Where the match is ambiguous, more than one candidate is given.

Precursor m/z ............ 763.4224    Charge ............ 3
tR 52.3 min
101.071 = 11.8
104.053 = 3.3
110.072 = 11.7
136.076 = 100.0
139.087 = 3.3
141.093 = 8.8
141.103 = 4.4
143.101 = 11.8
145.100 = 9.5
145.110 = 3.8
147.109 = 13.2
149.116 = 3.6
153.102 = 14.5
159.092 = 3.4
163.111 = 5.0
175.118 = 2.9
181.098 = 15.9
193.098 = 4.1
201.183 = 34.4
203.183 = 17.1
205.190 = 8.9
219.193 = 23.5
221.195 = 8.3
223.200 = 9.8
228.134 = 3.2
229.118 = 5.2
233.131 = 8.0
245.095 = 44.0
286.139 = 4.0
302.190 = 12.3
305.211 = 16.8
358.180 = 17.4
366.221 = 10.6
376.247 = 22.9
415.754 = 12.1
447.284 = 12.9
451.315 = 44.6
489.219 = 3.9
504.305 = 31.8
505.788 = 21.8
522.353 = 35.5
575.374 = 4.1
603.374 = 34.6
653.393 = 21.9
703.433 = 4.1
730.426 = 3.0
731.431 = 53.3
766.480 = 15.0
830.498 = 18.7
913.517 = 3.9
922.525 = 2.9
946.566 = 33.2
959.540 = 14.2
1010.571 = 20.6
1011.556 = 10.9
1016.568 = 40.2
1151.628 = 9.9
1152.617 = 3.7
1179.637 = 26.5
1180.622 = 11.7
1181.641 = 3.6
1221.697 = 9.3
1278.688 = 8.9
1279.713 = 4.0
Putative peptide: [iTRAQ8plex]-AAGVQVEGYVPM[Oxidation]LMAK[iTRAQ8plex] [high, 99%]
PTMs: an iTRAQ 8-plex tag on the N-terminus, oxidation on M12 and an iTRAQ 8-plex tag on K16
Theoretical neutral mass: 2287.2530 Da
Mass error: -3.3 ppm
Cleavages seen: 15 of 15
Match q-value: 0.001
Neutral mass: 2287.245 Da
Residues the ladder does not order: none
Identified fragments:
136.076 → Imm-Y
731.431 → b5
451.315 → y1
245.095 → PM[Oxidation] internal
1016.568 → b8
522.353 → y2
603.374 → b4
946.566 → y6-CH4SO
504.305 → b3
1179.637 → b9
376.247 → b1
653.393 → y3
505.788 → y6^2
1010.571 → y6
830.498 → b6
358.180 → PM[Oxidation]L internal
305.211 → intact tag
766.480 → y4
959.540 → b7
447.284 → b2
101.071 → Imm-Q
1151.628 → a9
1278.688 → b10
229.118 → VE internal
703.433 → a5
286.139 → VEG internal
489.219 → PM[Oxidation]LM internal
913.517 → y5
104.053 → Imm-M
228.134 → VQ internal

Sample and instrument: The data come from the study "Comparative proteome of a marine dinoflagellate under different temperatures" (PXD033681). The sample comes from Prorocentrum donghaiense. The sample: material: cells; medium: K medium in filtered seawater (30 psu); itraq mix: 19, 22, 25 and 28 °C, two biological replicates each. Digested with trypsin. Fragmentation by HCD; spectra measured on Q Exactive.